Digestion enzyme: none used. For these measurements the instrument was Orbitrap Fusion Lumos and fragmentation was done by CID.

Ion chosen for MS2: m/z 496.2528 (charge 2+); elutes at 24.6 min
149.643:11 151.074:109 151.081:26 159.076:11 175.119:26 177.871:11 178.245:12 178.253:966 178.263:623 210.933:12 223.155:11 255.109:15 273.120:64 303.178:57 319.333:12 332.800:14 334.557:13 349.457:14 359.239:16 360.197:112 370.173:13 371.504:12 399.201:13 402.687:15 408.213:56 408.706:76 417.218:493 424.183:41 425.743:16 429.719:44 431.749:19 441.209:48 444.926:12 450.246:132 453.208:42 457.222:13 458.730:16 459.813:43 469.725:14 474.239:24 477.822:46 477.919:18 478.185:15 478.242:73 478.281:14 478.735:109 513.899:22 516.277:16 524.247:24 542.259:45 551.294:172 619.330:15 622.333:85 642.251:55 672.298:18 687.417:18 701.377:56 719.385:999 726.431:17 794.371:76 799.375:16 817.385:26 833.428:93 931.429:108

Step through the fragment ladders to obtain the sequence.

The precursor, m/z 496.2528 with charge state 2+, has neutral mass 990.491 Da.

y series | from C-terminus | start H2O + H+ (19.018):
y1 175.119: +156.101 = R
y2 303.178: +128.059 = Q
y3 450.246: +147.068 = F
y4 551.294: +101.048 = T
y5 622.333: +71.039 = A
y6 719.385: +97.052 = P
y7 833.428: +114.043 = N
What is left from the last y ion to MH+: 158.07 = a gap that could be A + S, or G + T

With a proton (1.007) as the starting point, the b ladder from the N-terminus reads:
b2 159.076: +158.069 = a gap that could be A + S, or G + T
b3 273.120: +114.044 = N
b4 370.173: +97.053 = P
b5 441.209: +71.036 = A
b6 542.259: +101.050 = T
b8 817.385: +275.126 = a gap that could be F + Q, or K + M(+15.99)
MH+ minus water minus the last b ion: 156.10 = R

These singly charged ions give only part of the sequence: [158.069 Da]NPATFQR.

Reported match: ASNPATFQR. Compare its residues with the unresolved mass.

AS accounts for the 158.069 gap (calc. 158.069).
The whole peptide comes to 990.488 Da, against 990.491 measured.

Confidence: secure, 99%
Explained peaks: 175.119 = y1, 303.178 = y2, 450.246 = y3, 551.294 = y4, 622.333 = y5, 719.385 = y6, 360.197 = y6++, 833.428 = y7, 417.218 = y7++, 159.076 = b2, 273.120 = b3, 370.173 = b4, 441.209 = b5, 542.259 = b6, 817.385 = b8, 701.377 = y6-H2O, 408.213 = y7-H2O++, 408.706 = y7-NH3++, 255.109 = b3-H2O, 424.183 = b5-NH3, 524.247 = b6-H2O, 672.298 = b7-NH3, 799.375 = b8-H2O